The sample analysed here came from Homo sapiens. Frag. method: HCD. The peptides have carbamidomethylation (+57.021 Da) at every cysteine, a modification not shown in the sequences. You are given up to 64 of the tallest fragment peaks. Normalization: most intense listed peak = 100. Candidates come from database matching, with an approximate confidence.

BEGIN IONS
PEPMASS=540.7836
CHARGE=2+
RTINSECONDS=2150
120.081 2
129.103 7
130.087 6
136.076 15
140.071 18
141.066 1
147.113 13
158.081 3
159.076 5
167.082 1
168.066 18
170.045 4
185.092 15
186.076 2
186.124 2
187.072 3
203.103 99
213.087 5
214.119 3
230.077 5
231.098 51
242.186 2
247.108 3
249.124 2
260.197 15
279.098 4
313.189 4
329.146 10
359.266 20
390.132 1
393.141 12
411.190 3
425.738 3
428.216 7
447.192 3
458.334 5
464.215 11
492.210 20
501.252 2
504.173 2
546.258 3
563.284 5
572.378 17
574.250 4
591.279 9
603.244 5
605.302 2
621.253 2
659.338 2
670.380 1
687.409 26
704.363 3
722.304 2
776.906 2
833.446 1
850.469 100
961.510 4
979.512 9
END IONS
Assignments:
  147.113 y1
  260.197 y2
  359.266 y3
  458.334 y4
  572.378 y5
  687.409 y6
  850.469 y7
  425.738 y7^2
  979.512 y8
  231.098 b2
  722.304 b6
  129.103 y1-H2O
  130.087 y1-NH3
  242.186 y2-H2O
  670.380 y6-NH3
  833.446 y7-NH3
  961.510 y8-H2O
  213.087 b2-H2O
  203.103 a2
  186.124 internal NV-CO
  214.119 internal NV
  230.077 internal DN
  279.098 internal YD
  313.189 internal NVV
  329.146 internal DNV
  393.141 internal YDN
  428.216 internal DNVV
  492.210 internal YDNV
  136.076 immonium Y
Proposed sequence: TEYDNVVLK (99%)
Elemental formula: C48H77N11O17 | Monoisotopic mass: 1079.5499 Da | Mass error: +2.5 ppm | Source protein: Docking protein 2 (DOK2, O60496) | Species: Homo sapiens